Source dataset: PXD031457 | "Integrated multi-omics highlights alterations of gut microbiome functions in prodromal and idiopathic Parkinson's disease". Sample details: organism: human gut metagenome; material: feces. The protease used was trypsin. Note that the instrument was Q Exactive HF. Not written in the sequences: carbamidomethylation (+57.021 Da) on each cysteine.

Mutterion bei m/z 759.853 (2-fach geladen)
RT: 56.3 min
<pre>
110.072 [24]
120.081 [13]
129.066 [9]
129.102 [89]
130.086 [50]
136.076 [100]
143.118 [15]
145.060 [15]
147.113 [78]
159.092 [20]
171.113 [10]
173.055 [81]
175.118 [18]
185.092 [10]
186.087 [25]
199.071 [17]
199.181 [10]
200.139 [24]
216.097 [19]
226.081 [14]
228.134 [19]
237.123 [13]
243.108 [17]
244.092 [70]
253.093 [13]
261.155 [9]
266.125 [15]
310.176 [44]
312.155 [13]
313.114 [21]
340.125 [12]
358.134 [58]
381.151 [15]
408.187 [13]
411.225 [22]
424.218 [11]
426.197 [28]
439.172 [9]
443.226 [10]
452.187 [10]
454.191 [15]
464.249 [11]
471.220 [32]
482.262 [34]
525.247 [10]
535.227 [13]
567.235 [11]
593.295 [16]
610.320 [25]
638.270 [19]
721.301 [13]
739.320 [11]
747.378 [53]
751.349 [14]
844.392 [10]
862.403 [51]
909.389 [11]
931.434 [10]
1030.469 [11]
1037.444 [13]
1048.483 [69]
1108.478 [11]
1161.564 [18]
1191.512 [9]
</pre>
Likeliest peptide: DGANLWDHQATYK (almost certain, 99%)
PTMs: none; Formula: C67H95N19O22; Monoisotopic mass: 1517.6899 Da; Intensity explained: 81%; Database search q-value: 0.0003; Measured neutral mass: 1517.691 Da; Order not fixed by the main ion series: D1-G2
Labelled peaks: 147.113 y1, 310.176 y2, 411.225 y3, 482.262 y4, 610.320 y5, 747.378 y6, 862.403 y7, 1048.483 y8, 1161.564 y9, 173.055 b2, 244.092 b3, 358.134 b4, 471.220 b5, 909.389 b8, 1037.444 b9, 1108.478 b10, 129.102 y1-H2O, 130.086 y1-NH3, 464.249 y4-H2O, 593.295 y5-NH3, 844.392 y7-H2O, 1030.469 y8-H2O, 226.081 b3-H2O, 340.125 b4-H2O, 454.191 b5-NH3, 1191.512 b11-H2O, 145.060 a2, 216.097 a3, 443.226 a5, 129.066 internal GA, 186.087 internal AN, 200.139 internal NL-CO, 228.134 internal NL, 243.108 internal GAN, 253.093 internal DH, 266.125 internal HQ, 381.151 internal DHQ, 439.172 internal WDH, 452.187 internal DHQA, 110.072 immonium H, 136.076 immonium Y, 159.092 immonium W